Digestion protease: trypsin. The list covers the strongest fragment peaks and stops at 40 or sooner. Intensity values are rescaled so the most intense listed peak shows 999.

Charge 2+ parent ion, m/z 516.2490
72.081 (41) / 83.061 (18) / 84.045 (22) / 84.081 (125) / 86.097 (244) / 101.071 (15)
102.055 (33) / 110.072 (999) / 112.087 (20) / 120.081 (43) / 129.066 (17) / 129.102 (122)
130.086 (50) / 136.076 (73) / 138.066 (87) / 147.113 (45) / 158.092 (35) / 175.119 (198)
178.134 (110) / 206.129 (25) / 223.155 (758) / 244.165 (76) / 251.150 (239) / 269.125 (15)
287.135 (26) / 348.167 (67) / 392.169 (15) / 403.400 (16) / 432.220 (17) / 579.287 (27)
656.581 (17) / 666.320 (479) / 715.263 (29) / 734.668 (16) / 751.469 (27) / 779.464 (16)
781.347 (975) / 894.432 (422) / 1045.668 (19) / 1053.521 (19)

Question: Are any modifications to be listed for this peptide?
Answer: No, nothing to report.

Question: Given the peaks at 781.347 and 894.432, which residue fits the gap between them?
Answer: The two peaks differ by 113.085; this matches leucine or isoleucine (L/I), residue mass 113.084.

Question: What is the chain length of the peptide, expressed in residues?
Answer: 9 residues.

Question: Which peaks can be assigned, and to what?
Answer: 110.072 imm(H) | 781.347 y7 | 223.155 a2 | 666.320 y6 | 894.432 y8 | 86.097 imm(L/I) | 251.150 b2 | 175.119 y1 | 348.167 b3-H2O | 120.081 imm(F) | 158.092 y1-NH3 | 102.055 imm(E) | 579.287 y5 | 287.135 y2-NH3 | 84.045 imm(E-H2O) | 112.087 imm(R-NH3) | 432.220 y4 | 129.066 int GA | 101.071 int GA-CO

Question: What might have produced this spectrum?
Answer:
* HIDSFGAER: high

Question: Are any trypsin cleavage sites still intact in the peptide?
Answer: There are none.

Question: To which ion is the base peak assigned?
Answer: What appears at m/z 110.072 is imm(H), namely the immonium ion of histidine.

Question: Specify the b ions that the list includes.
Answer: b2.